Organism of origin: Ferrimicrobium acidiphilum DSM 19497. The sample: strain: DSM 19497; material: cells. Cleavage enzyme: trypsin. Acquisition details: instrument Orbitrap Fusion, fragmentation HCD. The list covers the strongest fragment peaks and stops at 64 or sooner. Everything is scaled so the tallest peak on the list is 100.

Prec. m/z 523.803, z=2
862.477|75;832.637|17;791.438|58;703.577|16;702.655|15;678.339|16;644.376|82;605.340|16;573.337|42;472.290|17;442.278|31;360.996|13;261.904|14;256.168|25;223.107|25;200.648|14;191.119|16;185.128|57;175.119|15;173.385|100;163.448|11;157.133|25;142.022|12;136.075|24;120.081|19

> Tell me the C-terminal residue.
R = arginine.

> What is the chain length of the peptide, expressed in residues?
Its length is 10 residues.

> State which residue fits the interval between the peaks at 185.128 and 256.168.
Gap 71.040: alanine (A), residue mass 71.037.

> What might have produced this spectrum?
LAAFATTPVR (confidence 0.99)

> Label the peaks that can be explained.
| m/z | ion |
|---|---|
| 175.119 | y(1) |
| 472.290 | y(4) |
| 573.337 | y(5) |
| 644.376 | y(6) |
| 791.438 | y(7) |
| 862.477 | y(8) |
| 185.128 | b(2) |
| 256.168 | b(3) |
| 157.133 | a(2) |
| 120.081 | imm(F) |

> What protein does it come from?
Uncharacterized protein (FEAC_12810, A0A0D8FV17), residues 59 to 68.

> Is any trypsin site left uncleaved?
None present.

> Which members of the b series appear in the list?
b2 and b3.

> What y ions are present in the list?
y1, y4, y5, y6, y7 and y8.